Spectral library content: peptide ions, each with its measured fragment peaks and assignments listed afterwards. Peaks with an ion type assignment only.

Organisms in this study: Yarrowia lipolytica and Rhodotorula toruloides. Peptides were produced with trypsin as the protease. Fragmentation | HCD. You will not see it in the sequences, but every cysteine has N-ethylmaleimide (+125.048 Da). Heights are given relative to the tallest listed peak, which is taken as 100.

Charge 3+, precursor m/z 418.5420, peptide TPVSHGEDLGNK
110.071 11 Imm-H
129.101 23 y1-H2O
130.085 8 y1-NH3
147.112 11 y1
171.112 8 a2
225.098 7 SH internal
261.153 5 y2
290.145 5 b6++
318.176 11 y3
384.858 100 y11+++
431.261 18 y4
435.208 33 y8++
439.155 6 HGED internal
469.719 9 y9-H2O++
478.723 43 y9++
528.256 35 y10++
546.286 11 y5
576.787 31 y11++
732.350 30 y7
869.419 7 y8
956.434 14 y9
Estimated confidence: firm

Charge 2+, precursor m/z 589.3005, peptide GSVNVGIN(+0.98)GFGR
120.080 9 Imm-F
158.091 2 y1-NH3
169.095 4 SV-H2O internal
175.117 8 y1
186.123 5 VN-CO internal
187.107 4 SV internal
214.118 14 VN internal
226.118 8 b3-H2O
340.164 3 b4-H2O
341.146 6 b4-NH3
358.172 9 b4
436.230 19 y4
439.228 4 b5-H2O
440.215 10 b5-NH3
457.244 5 b5
497.236 4 b6-NH3
514.270 4 b6
551.257 23 y5
664.343 10 y6
721.362 100 y7
820.428 19 y8
917.440 7 y9-NH3
934.475 23 y9
Estimated confidence: firm